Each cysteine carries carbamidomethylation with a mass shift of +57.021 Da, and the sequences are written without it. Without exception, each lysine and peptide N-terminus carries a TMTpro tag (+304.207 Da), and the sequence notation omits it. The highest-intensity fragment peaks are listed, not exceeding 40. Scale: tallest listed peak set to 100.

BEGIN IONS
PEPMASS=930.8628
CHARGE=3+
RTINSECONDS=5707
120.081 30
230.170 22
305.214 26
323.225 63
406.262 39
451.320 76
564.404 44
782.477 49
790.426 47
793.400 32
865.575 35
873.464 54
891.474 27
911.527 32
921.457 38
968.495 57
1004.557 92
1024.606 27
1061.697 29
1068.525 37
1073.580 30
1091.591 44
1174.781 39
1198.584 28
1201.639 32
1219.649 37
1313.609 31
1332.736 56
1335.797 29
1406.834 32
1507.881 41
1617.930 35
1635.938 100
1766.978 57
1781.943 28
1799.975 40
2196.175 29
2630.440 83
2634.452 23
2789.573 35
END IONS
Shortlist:
* AGKPVICATQ(+0.98)MLESMIK | toss-up, 40%
Marked peaks:
| m/z | ion |
|---|---|
| 451.320 | y1+ |
| 564.404 | y2+ |
| 782.477 | y4+ |
| 911.527 | y5+ |
| 1024.606 | y6+ |
| 865.575 | b3+ |
| 1061.697 | b5+ |
| 1174.781 | b6+ |
| 1635.938 | b10+ |
| 1766.978 | b11+ |
| 1617.930 | b10-H2O+ |
| 305.214 | intact tag |

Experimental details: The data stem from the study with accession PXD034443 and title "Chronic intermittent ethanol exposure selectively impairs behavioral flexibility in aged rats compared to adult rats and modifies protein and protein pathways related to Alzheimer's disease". Taxonomy: Rattus norvegicus. Experimental condition: material: hippocampus; time: aged (70 weeks old at start); tmt mix: ethanol gavage and water gavage rats; fraction: 16. Proteolytic enzyme: trypsin. The mass spectrometer used for acquisition was Q Exactive HF.